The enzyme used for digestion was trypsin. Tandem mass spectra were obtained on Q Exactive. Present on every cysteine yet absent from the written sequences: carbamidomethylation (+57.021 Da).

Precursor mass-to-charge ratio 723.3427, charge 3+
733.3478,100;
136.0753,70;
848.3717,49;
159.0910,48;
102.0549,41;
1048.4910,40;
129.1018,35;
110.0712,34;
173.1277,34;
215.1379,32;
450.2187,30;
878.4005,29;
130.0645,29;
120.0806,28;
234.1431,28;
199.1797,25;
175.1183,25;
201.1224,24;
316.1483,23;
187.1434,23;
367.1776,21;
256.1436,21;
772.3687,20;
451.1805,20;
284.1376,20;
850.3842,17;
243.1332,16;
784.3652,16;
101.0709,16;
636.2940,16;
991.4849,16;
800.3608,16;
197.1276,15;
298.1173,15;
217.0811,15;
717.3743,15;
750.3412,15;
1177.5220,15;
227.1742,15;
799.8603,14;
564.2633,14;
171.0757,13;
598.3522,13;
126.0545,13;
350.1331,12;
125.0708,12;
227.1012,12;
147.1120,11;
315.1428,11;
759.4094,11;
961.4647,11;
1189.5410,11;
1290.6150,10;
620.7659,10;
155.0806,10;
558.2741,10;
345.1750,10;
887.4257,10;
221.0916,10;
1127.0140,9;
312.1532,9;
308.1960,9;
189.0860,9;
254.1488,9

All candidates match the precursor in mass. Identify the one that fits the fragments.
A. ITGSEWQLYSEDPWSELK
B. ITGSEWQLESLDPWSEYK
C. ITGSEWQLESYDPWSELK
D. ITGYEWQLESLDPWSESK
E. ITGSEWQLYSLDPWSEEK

D, that is, ITGYEWQLESLDPWSESK.

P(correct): 99%
Interpreted peaks: 733.3478 [y(6)], 136.0753 [imm Y], 848.3717 [y(7)], 159.0910 [imm W], 102.0549 [imm E], 1048.4910 [y(9)], 129.1018 [y(1)-H2O], 173.1277 [int(SL-CO)], 215.1379 [b(2)], 450.2187 [y(4)], 878.4005 [b(7)], 234.1431 [y(2)], 201.1224 [int(SL)], 316.1483 [int(SLD)], 187.1434 [a(2)], 367.1776 [y(6)++], 256.1436 [int(PW-CO)], 451.1805 [int(TGYE)], 284.1376 [int(PW)], 243.1332 [int(LE)], 101.0709 [imm Q], 636.2940 [y(5)], 991.4849 [b(8)], 197.1276 [b(2)-H2O], 217.0811 [int(ES)], 750.3412 [b(6)], 1177.5220 [y(10)], 564.2633 [b(5)], 350.1331 [int(GYE)], 147.1120 [y(1)], 315.1428 [int(WQ)], 961.4647 [y(8)], 1189.5410 [b(10)-H2O], 1290.6150 [y(11)], 345.1750 [y(3)-H2O], 221.0916 [int(GY)], 189.0860 [int(ES-CO)], 254.1488 [b(3)-H2O]